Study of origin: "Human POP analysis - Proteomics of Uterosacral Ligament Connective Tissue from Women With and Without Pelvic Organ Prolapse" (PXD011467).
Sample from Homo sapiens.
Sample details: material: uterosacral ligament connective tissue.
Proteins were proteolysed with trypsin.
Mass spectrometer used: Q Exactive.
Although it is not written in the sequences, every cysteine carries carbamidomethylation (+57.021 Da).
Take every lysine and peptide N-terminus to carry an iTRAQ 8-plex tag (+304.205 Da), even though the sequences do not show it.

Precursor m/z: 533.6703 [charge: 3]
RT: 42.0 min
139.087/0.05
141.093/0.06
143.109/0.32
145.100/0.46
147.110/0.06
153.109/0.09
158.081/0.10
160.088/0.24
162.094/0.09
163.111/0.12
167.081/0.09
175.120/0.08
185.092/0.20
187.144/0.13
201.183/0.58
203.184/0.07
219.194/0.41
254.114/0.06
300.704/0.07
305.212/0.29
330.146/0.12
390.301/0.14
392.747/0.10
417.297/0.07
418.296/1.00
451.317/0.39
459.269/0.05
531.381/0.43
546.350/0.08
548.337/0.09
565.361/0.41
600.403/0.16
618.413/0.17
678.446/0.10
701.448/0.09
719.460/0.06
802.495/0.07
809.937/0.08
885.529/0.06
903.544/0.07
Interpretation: IISTTTLNK (very strong, 99%)
Modified residues: only the fixed ones
Theoretical neutral mass: 1597.9864 Da
Mass error: +1.6 ppm
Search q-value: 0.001
Protein match: Keratin, type II cytoskeletal 4 (KRT4, P19013)
Residues: 510-518
Species: Homo sapiens
Precursor neutral mass: 1597.989 Da
Assignments:
451.317,y1
565.361,y2
678.446,y3
418.296,b1
531.381,b2
618.413,b3
719.460,b4
548.337,y2-NH3
600.403,b3-H2O
701.448,b4-H2O
802.495,b5-H2O
903.544,b6-H2O
390.301,a1
305.212,intact tag